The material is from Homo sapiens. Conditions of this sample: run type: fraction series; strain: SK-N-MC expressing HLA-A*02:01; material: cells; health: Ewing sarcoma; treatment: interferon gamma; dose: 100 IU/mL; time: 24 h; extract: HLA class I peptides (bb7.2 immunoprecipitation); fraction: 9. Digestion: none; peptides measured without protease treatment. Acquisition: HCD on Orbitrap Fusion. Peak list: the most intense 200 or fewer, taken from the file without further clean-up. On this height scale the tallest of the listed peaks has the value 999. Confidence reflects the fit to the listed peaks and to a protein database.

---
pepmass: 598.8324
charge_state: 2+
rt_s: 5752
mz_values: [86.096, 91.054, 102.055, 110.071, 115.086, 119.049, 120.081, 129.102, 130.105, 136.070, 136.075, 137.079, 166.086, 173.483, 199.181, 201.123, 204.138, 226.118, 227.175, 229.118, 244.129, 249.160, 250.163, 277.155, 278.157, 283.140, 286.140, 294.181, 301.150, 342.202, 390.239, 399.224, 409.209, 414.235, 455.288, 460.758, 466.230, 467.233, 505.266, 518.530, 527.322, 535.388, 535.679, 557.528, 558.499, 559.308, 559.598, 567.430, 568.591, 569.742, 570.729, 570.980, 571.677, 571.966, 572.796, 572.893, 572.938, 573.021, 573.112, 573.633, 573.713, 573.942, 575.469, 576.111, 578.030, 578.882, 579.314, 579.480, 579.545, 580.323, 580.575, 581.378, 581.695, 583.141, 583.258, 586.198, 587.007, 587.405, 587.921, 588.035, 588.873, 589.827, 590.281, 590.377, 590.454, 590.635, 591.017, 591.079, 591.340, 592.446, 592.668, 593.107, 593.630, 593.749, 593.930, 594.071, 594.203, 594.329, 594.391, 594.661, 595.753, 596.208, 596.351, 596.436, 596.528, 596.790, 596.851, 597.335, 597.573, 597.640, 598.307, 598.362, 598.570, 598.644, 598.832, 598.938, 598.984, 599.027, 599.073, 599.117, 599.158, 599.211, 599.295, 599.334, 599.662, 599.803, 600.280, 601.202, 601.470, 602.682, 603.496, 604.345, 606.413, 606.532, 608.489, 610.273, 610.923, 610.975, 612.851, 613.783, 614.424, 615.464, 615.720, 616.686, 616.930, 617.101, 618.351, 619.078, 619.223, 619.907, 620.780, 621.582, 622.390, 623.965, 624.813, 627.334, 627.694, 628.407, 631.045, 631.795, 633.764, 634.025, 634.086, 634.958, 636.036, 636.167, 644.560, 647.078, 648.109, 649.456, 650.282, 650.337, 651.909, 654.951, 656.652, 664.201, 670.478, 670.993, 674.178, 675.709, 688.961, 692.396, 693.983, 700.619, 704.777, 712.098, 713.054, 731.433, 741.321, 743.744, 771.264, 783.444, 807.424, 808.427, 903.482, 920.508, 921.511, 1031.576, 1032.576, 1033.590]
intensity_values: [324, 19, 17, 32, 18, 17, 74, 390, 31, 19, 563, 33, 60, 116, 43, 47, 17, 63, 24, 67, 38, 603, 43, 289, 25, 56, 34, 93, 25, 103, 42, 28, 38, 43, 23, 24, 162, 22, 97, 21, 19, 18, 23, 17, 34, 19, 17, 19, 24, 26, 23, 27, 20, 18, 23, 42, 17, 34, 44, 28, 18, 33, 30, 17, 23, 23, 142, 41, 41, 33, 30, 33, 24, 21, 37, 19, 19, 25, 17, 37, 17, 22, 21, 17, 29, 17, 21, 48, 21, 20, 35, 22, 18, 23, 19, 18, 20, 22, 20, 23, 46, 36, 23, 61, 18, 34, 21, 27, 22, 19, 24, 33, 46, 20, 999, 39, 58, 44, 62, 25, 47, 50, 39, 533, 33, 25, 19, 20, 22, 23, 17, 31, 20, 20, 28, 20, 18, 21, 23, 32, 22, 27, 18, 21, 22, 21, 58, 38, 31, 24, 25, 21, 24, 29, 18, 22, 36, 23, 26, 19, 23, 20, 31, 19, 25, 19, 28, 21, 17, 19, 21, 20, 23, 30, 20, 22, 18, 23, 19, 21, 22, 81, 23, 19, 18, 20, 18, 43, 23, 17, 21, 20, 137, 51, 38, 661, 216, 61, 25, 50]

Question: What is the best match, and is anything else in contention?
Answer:
- YILDIIGDKF (high)

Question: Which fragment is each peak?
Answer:
86.096 → immonium L/I
120.081 → immonium F
136.075 → immonium Y
137.079 → immonium Y M+1
166.086 → y1
199.181 → internal-IL-CO
201.123 → internal-LD-CO
227.175 → internal-IL
229.118 → internal-LD
244.129 → internal-DK
249.160 → a2
250.163 → a2 M+1
277.155 → b2
278.157 → b2 M+1
286.140 → internal-IGD
294.181 → y2
301.150 → internal-GDK
342.202 → internal-ILD
390.239 → b3
399.224 → internal-DIIG
409.209 → y3
414.235 → internal-IGDK
455.288 → internal-ILDI
460.758 → y8^2
466.230 → y4
467.233 → y4 M+1
505.266 → b4
579.314 → y5
580.323 → y5 M+1
589.827 → p-H2O^2
598.832 → p^2
618.351 → b5
692.396 → y6
731.433 → b6
807.424 → y7
808.427 → y7 M+1
903.482 → b8
920.508 → y8
921.511 → y8 M+1
1031.576 → b9
1032.576 → b9 M+1
1033.590 → y9

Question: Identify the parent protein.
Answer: Probable JmjC domain-containing histone demethylation protein 2C (JMJD1C, Q15652), residues 1804 to 1813.

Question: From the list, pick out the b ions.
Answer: b2, b3, b4, b5, b6, b8 and b9.